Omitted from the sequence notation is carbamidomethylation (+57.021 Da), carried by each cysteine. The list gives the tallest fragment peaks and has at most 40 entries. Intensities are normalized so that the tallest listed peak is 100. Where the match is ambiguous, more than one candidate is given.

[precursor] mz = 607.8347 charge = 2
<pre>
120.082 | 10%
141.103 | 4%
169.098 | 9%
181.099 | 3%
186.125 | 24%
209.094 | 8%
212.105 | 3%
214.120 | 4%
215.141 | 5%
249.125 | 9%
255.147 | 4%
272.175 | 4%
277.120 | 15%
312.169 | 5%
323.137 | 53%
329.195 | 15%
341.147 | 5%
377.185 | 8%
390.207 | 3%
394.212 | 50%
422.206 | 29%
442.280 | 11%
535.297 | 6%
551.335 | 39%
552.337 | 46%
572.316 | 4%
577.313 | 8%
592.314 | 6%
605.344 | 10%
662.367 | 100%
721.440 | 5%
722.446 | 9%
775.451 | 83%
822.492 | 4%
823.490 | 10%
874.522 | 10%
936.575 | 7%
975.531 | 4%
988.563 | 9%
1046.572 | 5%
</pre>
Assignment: EPNVLGYLGPR, near certain, 99%
PTMs: none
Elemental formula: C55H87N15O16
Monoisotopic mass: 1213.6455 Da
Error: +7.7 ppm
Matched intensity: 60%
Protein: Tubby-related protein 2 (TULP2, O00295)
Position in protein: 393-403
Protein's organism: Homo sapiens
Measured neutral mass: 1213.655 Da
Stretches of unproven order: E1-P2, P10-R11
Assigned peaks: 186.125 internal NV-CO; 209.094 b2-H2O; 212.105 internal PN; 214.120 internal NV; 255.147 y2-NH3; 272.175 y2; 312.169 y3-NH3; 323.137 b3-H2O; 329.195 y3; 341.147 b3; 422.206 b4-H2O; 442.280 y4; 535.297 b5-H2O; 592.314 b6-H2O; 605.344 y5; 662.367 y6; 775.451 y7; 874.522 y8; 988.563 y9

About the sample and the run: Species sampled: Homo sapiens. Fragmented by HCD.